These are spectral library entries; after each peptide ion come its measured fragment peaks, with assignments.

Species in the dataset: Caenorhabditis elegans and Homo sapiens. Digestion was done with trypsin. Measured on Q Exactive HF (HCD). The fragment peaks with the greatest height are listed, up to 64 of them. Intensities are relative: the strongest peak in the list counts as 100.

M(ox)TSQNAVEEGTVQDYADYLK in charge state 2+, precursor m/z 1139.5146
BEGIN PEAKS
175.119|26
186.087|17
210.062|16
216.098|18
218.150|32
228.135|31
244.093|20
249.091|54 (b(2))
252.107|20
258.144|13 (int GTV)
260.197|15 (y(2))
289.186|38
299.171|15
401.177|18 (int SQNA)
403.230|81
409.219|22
423.262|20 (y(3))
437.218|33
471.256|18
480.213|13
516.313|23
534.231|17
538.288|25 (y(4))
551.260|60
585.259|16 (b(6)-CH4SO)
609.321|28 (y(5))
649.265|21 (b(6))
664.348|46
772.390|35 (y(6))
779.368|41
850.431|13
874.389|14
878.439|43
879.429|27
887.406|19 (y(7))
991.513|16
998.453|15 (y(8)-NH3)
1015.472|24 (y(8))
1046.483|19
1091.535|30
1106.062|16
1106.553|31
1107.524|16
1114.538|31 (y(9))
1120.561|14
1121.556|17
1156.569|20
1216.655|23
1220.578|14
1272.623|43 (y(11))
1333.658|19
1349.654|17
1383.640|13 (y(12)-H2O)
1401.637|30 (y(12))
1512.685|21 (y(13)-H2O)
1513.662|15 (y(13)-NH3)
1530.683|100 (y(13))
1532.663|24
1533.718|14
1547.722|14
1629.753|40 (y(14))
1630.736|16
1700.831|16 (y(15))
1814.832|18 (y(16))
END PEAKS
Confidence: very strong

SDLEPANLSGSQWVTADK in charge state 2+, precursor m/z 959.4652
BEGIN PEAKS
136.076|11
141.102|23 (int PA-CO)
147.113|25 (y(1))
159.092|10 (imm. W)
169.097|38 (int PA)
175.072|9 (a(2))
175.119|32
186.088|9 (int AN)
199.181|14
200.140|10 (int NL-CO)
201.124|18 (int LS)
203.066|34 (b(2))
215.139|15 (int LE-CO)
227.176|14
228.135|12 (int NL)
243.134|38 (int LE)
262.140|29 (y(2))
283.140|81 (int PAN)
288.156|16 (a(3))
297.120|11
298.139|12 (b(3)-H2O)
315.131|15
316.151|73 (b(3))
332.111|10
333.177|33 (y(3))
368.230|21
396.225|33 (int PANL)
417.200|13 (y(4)-NH3)
434.225|89 (y(4))
445.194|16 (b(4))
483.256|14 (int PANLS)
533.295|31 (y(5))
659.334|11
719.373|29 (y(6))
720.359|11
728.352|11
728.859|14 (y(14)-NH3²⁺)
733.382|15
737.369|38 (y(14)²⁺)
846.483|20
847.433|11 (y(7))
909.493|9
924.424|9
926.781|81
927.107|54
927.445|33 (b(9))
932.780|15
934.463|18 (y(8))
941.458|14
991.482|49 (y(9))
1023.486|10
1040.515|10
1056.517|9
1078.517|91 (y(10))
1124.576|17
1142.538|15
1143.540|17
1191.604|34 (y(11))
1256.613|12
1288.610|11 (y(12)-NH3)
1305.634|31 (y(12))
1376.660|15
1472.713|28
1473.732|100 (y(14))
END PEAKS
Confidence: very strong

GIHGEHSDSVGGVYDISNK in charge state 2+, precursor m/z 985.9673
BEGIN PEAKS
136.063|20
136.076|34 (imm. Y)
147.113|53 (y(1))
152.057|20
157.061|20
175.119|23
183.076|16
201.124|15 (int IS)
202.082|27 (int SN)
226.119|19
244.130|16 (y(2)-NH3)
244.166|25
248.161|50
252.108|17
261.154|59 (y(2))
285.121|13
288.201|14
290.162|28 (b(3)-H2O)
308.173|43 (b(3))
312.048|16
324.132|14 (int HGE)
348.187|100 (y(3))
357.178|13
365.193|18 (b(4))
460.242|37
461.269|36 (y(4))
494.236|30 (b(5))
556.256|15
557.260|15
567.253|37 (b(12)²⁺)
574.286|26
576.301|35 (y(5))
616.784|24 (b(13)²⁺)
631.290|25 (b(6))
670.784|15
671.294|16
700.313|14 (b(7)-H2O)
711.344|21
738.338|14
739.365|35 (y(6))
740.345|16
755.833|43 (b(15)²⁺)
769.347|13
780.378|14
782.376|23
830.409|17
833.361|39 (b(8))
855.404|13
880.415|21
895.460|42 (y(8))
900.910|24 (y(17)²⁺)
901.413|35 (y(17)²⁺ M+1)
922.443|13
952.471|18 (y(9))
968.484|24
977.461|25 (p-NH3²⁺)
994.550|18
1001.438|17 (b(10)-H2O)
1138.575|18 (y(11))
1204.530|19
1232.551|31 (b(13))
1340.590|25
1510.651|46 (b(15))
1663.735|19 (y(16))
END PEAKS
Confidence: very strong